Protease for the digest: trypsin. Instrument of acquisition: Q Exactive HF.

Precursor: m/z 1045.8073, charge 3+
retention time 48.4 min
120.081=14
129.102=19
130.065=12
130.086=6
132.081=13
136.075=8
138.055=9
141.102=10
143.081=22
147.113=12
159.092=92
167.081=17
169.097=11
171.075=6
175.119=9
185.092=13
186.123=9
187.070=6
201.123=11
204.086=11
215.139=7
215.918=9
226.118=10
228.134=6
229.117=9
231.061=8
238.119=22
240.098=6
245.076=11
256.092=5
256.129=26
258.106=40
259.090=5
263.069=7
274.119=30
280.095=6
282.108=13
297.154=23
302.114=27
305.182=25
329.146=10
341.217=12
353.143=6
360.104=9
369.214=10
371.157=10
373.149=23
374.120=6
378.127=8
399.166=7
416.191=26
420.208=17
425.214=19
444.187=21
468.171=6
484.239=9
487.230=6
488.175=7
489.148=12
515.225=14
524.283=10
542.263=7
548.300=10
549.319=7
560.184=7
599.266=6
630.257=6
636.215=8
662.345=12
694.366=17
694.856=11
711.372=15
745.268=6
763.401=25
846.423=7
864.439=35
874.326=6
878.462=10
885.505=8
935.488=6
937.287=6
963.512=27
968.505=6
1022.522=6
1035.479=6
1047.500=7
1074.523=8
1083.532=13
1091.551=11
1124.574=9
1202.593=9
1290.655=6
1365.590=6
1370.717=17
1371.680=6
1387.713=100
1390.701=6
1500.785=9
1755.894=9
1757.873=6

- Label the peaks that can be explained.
  y1 147.113, y3 305.182, y4 420.208, y5 548.300, y6 662.345, y7 763.401, y8 864.439, y9 963.512, y10 1091.551, y12 1290.655, y13 1387.713, y13^2+ 694.366, y14 1500.785, y17 1755.894, y17^2+ 878.462, b2 143.081, b3 258.106, b4 444.187, b5 515.225, b6 630.257, b7 745.268, b8 874.326, y1-H2O 129.102, y1-NH3 130.086, y8-H2O 846.423, y10-NH3 1074.523, y11-NH3 1202.593, y13-NH3 1370.717, b3-H2O 240.098, a4 416.191, a5 487.230, int PA-CO 141.102, int PS-H2O 167.081, int PA 169.097, int PS 185.092, int AD 187.070, int VT 201.123, int QV 228.134, int DD 231.061, int PSA-H2O 238.119, int DE 245.076, int PSA 256.129, int EE 259.090, int DW-CO 274.119, int PAQ 297.154, int DW 302.114, int DDE 360.104, int PSAL 369.214, int DPSA 371.157, int ADW 373.149, int DEE 374.120, int FDD 378.127, int PAQQ 425.214, int DWAD 488.175, int DDEE 489.148, int PAQQV 524.283, immonium F 120.081, immonium W 159.092

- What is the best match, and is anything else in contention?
  AADWADDEEFDDPSALPAQQVTTNKDGTK
Confidence: high, 99%
Runners-up: none close

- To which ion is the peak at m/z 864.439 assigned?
  The peak at m/z 864.439 is assigned to y8, which represents the last 8 residues (TTNKDGTK), charge 1+.

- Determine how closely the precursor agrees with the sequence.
  Since the calculated m/z is 1045.8057, the error works out to +1.5 ppm.

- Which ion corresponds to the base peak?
  m/z 1387.713 is labelled y13, which refers to the last 13 residues (PAQQVTTNKDGTK), charge 1+.

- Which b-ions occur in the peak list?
  b2, b3, b4, b5, b6, b7 and b8.